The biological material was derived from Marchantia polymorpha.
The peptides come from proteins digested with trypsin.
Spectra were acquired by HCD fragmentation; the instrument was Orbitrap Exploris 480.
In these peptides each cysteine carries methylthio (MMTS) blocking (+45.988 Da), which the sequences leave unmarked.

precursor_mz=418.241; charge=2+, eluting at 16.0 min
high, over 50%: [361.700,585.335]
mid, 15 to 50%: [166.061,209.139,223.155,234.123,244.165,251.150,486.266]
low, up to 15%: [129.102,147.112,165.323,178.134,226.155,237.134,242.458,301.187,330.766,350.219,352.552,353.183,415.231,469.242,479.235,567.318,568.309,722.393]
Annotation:
mz,ion
129.102,y1-H2O+
147.112,y1+
209.139,internal-HV-CO
223.155,a2+
226.155,y2-H2O+
237.134,internal-HV
244.165,y2+
251.150,b2+
301.187,y3+
350.219,b3+
353.183,y7-NH3++
361.700,y7++
415.231,y4+
469.242,y5-NH3+
486.266,y5+
568.309,y6-NH3+
585.335,y6+
722.393,y7+
Proposed peptide: LHVANGPK 99%
Chemical formula: C37H62N12O10
Calculated mass: 834.4712 Da
Matched intensity: 81%
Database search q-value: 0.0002
Order not fixed by the main ion series: none